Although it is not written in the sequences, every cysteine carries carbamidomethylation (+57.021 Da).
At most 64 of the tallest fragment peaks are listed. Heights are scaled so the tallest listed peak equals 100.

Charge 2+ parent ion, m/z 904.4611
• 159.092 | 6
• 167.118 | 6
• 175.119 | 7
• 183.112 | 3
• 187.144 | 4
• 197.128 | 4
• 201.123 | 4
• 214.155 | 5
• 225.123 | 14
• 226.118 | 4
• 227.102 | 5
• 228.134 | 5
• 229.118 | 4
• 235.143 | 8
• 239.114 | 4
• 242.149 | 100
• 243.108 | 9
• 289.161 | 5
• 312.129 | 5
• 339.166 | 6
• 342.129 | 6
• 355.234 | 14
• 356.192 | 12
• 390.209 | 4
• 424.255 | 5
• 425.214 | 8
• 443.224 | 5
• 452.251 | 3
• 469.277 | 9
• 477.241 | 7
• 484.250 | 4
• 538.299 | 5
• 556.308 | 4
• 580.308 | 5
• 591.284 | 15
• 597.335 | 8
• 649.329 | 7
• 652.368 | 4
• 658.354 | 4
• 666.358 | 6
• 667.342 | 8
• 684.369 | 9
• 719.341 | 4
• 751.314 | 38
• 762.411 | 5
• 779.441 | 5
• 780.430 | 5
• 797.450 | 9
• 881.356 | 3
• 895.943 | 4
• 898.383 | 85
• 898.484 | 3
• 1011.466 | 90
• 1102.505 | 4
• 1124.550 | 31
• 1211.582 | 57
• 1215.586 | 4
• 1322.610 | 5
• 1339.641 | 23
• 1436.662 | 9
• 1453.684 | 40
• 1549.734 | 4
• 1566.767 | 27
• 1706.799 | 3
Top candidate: LQINQSIIFCNSTNR (0.30)
Neutral mass: 1806.908 Da
Ion assignments:
- y1, 175.119
- int. SI-H2O, 183.112
- int. SI, 201.123
- a2, 214.155
- b2-NH3, 225.123
- int. IN, 228.134
- b2, 242.149
- int. NQ, 243.108
- y2, 289.161
- b3, 355.234
- int. QIN, 356.192
- y3, 390.209
- int. INQS, 443.224
- b4-NH3, 452.251
- b4, 469.277
- y4, 477.241
- int. QINQ, 484.250
- b5-NH3, 580.308
- y5, 591.284
- b5, 597.335
- b6-H2O, 666.358
- b6-NH3, 667.342
- b6, 684.369
- y6, 751.314
- b7-H2O, 779.441
- b7-NH3, 780.430
- b7, 797.450
- y7-NH3, 881.356
- precursor-NH3++, 895.943
- y7, 898.383
- y8, 1011.466
- y9, 1124.550
- y10, 1211.582
- y11-NH3, 1322.610
- y11, 1339.641
- y12-NH3, 1436.662
- y12, 1453.684
- y13-NH3, 1549.734
- y13, 1566.767

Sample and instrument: Experimental condition: organism: Botrytis cinerea; strain: B05.10; material: mycelium; genotype: wild type; medium: YEPD; extract: anti-lactyllysine enriched tryptic peptides. Digestion enzyme: trypsin. How were the spectra acquired? On Q Exactive HF, using HCD.